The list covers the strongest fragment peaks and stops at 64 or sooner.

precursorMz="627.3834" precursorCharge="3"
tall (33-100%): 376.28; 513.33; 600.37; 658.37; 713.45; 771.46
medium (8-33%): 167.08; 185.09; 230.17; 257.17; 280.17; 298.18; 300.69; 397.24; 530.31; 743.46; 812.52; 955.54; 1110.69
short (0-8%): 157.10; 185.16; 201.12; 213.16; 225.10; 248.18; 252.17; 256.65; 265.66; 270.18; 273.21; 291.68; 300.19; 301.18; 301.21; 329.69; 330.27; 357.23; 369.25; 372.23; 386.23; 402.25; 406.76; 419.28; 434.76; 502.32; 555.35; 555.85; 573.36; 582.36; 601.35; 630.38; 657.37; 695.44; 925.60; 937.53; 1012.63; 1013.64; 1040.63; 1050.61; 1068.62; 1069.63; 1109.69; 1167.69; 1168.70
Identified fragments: 157.10 int PS-CO, 167.08 int PS-H2O, 185.09 int PS, 185.16 int LV-CO, 201.12 int SL, 213.16 int LV, 225.10 int SH, 230.17 whole tag, 257.17 y2++, 273.21 a1, 280.17 int IPS-H2O, 291.68 y3-H2O++, 298.18 int IPS, 300.19 int SLV, 300.69 y3++, 301.21 b1, 357.23 y4++, 376.28 y1, 397.24 int PSLV, 402.25 b2, 406.76 y5++, 502.32 a3, 513.33 y2, 530.31 b3, 555.35 y8++, 555.85 y8++ iso1, 573.36 a4, 582.36 y3-H2O, 600.37 y3, 601.35 b4, 630.38 a5, 658.37 b5, 695.44 y4-H2O, 713.45 y4, 743.46 a6, 771.46 b6, 812.52 y5, 925.60 y6, 937.53 b8-H2O, 955.54 b8, 1012.63 y7, 1013.64 y7 iso1, 1040.63 a9, 1050.61 b9-H2O, 1068.62 b9, 1069.63 b9 iso1, 1109.69 y8, 1110.69 y8 iso1, 1167.69 b10, 1168.70 b10 iso1
Shortlist:
  (+229.16)-ATQAGIPSLVISHK(+229.16) (99%)
Elemental formula: C79[13C]8H148N20[15N]2O23
Matched intensity: 94%
Neutral mass: 1879.128 Da

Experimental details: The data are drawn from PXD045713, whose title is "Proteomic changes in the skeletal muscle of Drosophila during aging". Species: Drosophila melanogaster. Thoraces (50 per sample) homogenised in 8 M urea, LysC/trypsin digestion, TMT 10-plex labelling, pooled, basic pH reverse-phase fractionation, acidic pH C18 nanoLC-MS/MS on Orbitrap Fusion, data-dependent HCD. Experimental condition: run type: fraction series; strain: w1118; material: thorax (skeletal muscle), male; mixed conditions: age 1 week and 8 weeks; fraction: 4. The proteins had been digested by trypsin. The instrument in this experiment was Orbitrap Fusion; ions were fragmented by HCD.